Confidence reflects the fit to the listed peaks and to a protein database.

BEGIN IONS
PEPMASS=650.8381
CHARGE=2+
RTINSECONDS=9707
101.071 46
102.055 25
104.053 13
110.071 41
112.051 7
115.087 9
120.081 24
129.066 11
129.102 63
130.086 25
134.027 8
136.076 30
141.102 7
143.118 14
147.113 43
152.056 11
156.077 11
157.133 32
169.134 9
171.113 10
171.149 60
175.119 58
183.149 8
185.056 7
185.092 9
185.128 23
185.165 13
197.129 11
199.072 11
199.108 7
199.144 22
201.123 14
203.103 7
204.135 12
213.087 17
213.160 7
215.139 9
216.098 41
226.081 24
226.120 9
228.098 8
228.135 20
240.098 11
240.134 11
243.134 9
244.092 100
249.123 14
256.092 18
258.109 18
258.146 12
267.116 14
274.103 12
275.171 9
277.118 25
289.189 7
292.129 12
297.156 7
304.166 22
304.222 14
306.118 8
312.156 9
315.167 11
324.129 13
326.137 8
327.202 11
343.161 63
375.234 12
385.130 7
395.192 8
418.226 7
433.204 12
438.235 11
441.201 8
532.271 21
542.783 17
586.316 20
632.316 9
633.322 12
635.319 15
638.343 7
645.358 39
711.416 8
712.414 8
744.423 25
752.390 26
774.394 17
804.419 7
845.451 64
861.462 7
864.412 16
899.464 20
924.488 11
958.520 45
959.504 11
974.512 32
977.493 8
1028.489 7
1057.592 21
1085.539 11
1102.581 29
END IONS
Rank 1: NEVIAENLEAAK (0.98)
Elemental formula: C55H93N15O21
Precursor mass error: -4.1 ppm
Bond coverage: 8 of 11
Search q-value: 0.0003
Measured neutral mass: 1299.662 Da
Termini: one end was not made by the enzyme
Assigned peaks: 147.113 is y1; 289.189 is y3; 418.226 is y4; 645.358 is y6; 774.394 is y7; 845.451 is y8; 958.520 is y9; 1057.592 is y10; 244.092 is b2; 343.161 is b3; 129.102 is y1-18; 130.086 is y1-17; 201.123 is y2-17; 226.081 is b2-18; 326.137 is b3-17; 438.235 is b4-18; 216.098 is a2; 315.167 is a3; 102.055 is immonium E

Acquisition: Species listed for the study: Callithrix jacchus and Mus musculus. Conditions of this sample: health: normal; time: adult; extract: postsynaptic density fraction. Proteins were proteolysed with trypsin. Acquired on Q Exactive HF-X with HCD.